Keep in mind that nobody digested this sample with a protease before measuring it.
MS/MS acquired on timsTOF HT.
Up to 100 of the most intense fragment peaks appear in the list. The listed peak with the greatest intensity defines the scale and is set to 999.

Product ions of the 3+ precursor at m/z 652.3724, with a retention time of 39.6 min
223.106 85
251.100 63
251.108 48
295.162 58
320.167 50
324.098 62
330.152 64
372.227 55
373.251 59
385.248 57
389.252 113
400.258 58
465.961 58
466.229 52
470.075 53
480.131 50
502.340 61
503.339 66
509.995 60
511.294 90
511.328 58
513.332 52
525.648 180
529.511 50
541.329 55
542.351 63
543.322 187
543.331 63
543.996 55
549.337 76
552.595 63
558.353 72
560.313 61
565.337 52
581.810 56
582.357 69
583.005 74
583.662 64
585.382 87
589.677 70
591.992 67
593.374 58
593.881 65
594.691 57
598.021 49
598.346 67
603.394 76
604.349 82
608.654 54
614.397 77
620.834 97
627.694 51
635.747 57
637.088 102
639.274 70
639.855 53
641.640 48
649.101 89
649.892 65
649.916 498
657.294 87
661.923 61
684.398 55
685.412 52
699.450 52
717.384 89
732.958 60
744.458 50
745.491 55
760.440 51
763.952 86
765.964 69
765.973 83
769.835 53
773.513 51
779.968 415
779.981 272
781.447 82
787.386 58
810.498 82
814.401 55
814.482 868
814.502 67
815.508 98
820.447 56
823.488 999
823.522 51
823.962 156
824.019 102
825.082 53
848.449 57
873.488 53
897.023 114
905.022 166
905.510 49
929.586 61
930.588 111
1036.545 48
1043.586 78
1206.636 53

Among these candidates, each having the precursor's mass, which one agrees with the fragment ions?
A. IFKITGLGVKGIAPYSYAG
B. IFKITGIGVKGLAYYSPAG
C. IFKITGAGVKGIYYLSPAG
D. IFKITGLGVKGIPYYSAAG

IFKITGLGVKGIAPYSYAG, labeled A.

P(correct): 99%
Interpreted peaks:
ion	m/z
y6	657.29
b3 +IFK	389.25
b4 +I	502.34
b5 +T	603.39
b9	929.59
b12 2+ +KGI	614.40
b13 2+ +A	649.92
b15 2+ +PY	779.97
b16 2+ +S	823.49
b17 2+ +Y	905.02
y6-H2O	639.27
b3-NH3	372.23
b5-H2O	585.38
b11-NH3 2+	549.34
b16-H2O 2+	814.48
internal ITGL	385.25
internal KITG	400.26